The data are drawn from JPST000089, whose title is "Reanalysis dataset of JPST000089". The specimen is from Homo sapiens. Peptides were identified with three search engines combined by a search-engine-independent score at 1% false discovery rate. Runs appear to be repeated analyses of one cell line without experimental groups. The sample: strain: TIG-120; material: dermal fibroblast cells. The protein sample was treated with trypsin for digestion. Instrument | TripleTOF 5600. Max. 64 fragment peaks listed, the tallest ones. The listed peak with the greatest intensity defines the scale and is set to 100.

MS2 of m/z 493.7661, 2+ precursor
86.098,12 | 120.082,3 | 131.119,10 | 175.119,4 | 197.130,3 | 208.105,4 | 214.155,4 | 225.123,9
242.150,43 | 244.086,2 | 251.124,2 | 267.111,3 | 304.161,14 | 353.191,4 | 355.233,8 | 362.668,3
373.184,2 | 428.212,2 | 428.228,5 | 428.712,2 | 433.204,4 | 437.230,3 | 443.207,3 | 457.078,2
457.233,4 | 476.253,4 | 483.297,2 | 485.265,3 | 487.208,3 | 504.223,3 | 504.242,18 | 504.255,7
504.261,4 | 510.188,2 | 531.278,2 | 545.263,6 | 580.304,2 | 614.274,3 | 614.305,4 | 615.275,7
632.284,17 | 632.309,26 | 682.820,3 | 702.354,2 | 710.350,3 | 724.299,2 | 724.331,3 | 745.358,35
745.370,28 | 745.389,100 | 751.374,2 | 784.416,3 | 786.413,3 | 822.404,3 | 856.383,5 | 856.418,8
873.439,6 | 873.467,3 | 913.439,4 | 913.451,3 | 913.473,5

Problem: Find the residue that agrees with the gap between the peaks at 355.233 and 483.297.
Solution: Peak-to-peak difference 128.064; matches glutamine (Q), residue mass 128.059.

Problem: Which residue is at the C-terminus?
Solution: Arginine, written R.

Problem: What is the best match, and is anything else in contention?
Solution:
- LQLQAEER (firm, 99%)

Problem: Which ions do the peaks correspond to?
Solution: 745.389: y6, 242.150: b2, 632.309: y5, 504.242: y4, 304.161: y2, 86.098: imm. L/I, 225.123: b2-NH3, 355.233: b3, 856.418: y7-NH3, 615.275: y5-NH3, 873.439: y7, 214.155: a2, 175.119: y1, 433.204: y3, 437.230: y7^2, 487.208: y4-NH3, 428.712: y7-NH3^2, 428.212: y7-H2O^2, 483.297: b4

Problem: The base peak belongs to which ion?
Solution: The signal at m/z 745.389 corresponds to y6, namely the last 6 residues (LQAEER), charge 1+.